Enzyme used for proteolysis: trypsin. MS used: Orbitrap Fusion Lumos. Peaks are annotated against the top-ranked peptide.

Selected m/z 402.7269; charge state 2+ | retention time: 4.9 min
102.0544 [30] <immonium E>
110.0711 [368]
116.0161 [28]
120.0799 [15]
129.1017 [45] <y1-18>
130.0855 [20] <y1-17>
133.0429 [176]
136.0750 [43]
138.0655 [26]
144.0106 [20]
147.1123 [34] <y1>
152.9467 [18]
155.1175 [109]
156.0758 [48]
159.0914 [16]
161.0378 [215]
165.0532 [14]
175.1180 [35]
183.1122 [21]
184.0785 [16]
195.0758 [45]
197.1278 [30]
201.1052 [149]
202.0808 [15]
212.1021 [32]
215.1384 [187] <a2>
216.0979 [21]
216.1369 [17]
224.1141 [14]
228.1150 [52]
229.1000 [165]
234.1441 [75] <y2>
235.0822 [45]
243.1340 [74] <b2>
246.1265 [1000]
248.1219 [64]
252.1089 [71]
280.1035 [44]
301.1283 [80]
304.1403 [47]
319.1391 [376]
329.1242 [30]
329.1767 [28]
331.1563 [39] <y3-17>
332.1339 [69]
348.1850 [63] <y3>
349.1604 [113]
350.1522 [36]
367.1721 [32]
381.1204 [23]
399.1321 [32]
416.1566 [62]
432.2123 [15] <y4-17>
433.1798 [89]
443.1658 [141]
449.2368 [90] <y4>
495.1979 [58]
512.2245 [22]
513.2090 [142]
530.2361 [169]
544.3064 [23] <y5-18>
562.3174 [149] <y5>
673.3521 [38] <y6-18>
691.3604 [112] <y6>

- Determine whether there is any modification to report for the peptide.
  None.

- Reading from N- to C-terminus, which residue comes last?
  K = lysine.

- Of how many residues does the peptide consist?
  7 amino acid residues.

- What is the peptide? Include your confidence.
    LELTNSK (0.90)
  LEITNSK (0.05)

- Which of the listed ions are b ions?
  b2.

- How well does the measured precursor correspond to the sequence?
  The expected m/z is 402.7267, making the error +0.5 ppm.

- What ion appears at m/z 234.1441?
  m/z 234.1441, ion y2, the last 2 residues (SK), charge 1+.

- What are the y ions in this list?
  y1, y2, y3, y4, y5 and y6.